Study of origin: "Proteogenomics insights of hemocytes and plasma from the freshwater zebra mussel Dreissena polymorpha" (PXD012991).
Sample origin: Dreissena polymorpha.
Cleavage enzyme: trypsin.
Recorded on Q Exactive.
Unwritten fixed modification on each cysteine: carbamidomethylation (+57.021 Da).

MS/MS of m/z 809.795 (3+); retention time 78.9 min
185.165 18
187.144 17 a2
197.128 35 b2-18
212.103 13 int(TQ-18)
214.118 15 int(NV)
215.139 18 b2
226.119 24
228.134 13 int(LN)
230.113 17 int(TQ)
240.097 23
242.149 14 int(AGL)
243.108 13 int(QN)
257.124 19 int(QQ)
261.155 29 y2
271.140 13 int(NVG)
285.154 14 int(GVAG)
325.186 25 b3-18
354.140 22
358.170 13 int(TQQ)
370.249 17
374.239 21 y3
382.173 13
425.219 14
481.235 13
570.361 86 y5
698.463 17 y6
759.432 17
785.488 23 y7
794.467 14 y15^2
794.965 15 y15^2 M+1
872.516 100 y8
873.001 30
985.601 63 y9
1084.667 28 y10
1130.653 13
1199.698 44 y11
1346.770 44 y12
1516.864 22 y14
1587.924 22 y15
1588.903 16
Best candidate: LTQQNVGVAGLFDVLSSKPVLNK [0.99]
Theoretical neutral mass: 2426.3533 Da
Cleavages seen: 13 of 22
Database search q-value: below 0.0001
Taxon: Dreissena polymorpha
Stretches of unproven order: L1-T2, Q3-V8, G10-L11, P19-V20, N22-K23